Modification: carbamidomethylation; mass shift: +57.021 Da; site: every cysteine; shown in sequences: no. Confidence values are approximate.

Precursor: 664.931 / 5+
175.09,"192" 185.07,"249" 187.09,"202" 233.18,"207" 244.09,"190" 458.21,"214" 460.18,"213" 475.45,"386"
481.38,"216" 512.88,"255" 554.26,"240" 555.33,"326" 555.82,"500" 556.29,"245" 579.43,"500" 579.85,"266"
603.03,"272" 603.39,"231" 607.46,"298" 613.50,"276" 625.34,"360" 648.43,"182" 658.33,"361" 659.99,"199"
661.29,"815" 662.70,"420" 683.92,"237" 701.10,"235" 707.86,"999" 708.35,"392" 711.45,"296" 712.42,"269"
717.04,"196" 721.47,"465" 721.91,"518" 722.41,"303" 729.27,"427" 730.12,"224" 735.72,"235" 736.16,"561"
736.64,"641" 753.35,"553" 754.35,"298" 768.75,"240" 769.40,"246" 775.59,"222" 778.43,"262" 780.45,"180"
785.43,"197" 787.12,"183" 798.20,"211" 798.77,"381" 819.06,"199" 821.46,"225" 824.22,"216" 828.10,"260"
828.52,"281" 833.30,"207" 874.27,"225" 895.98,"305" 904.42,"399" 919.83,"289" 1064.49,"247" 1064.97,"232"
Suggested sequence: ERDRATASHLSQALQAALQDYELQADTYR (firm, 99%)
Modifications: none
Formula: C140H222N44O50
Monoisotopic mass: 3319.6181 Da
Cleavages seen: 11 of 28
Taxon: Homo sapiens
Observed mass: 3319.619 Da
Stretches of unproven order: E1-T6, A7-H9, L10-L14, L18-D20, Y21-L23, D26-Y28
Interpreted peaks:
  175.09 y1
  512.88 b9^2
  554.26 y4
  555.82 b15^3
  579.43 b16^3
  625.34 y5
  661.29 prec-H2O^5
  711.45 b6-H2O
  721.91 b20^3
  729.27 b6
  730.12 b6 13C
  753.35 y6
  754.35 y6 13C
  768.75 b14^2
  833.30 b15^2
  904.42 b17^2

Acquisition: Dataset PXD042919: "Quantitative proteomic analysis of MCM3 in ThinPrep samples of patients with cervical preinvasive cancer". Species: Homo sapiens. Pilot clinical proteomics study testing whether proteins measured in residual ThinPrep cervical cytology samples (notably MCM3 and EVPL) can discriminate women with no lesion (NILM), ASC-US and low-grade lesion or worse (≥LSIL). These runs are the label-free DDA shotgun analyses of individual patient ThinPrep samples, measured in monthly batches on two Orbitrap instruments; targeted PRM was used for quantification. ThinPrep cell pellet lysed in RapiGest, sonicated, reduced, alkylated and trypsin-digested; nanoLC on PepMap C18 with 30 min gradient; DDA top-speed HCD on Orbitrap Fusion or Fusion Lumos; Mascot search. Experimental condition: material: cervical cytology cells (ThinPrep liquid-based sample); method: Orbitrap Fusion Lumos, DDA. Cleaved with trypsin. The fragment scans are low resolution (about ±0.5 m/z).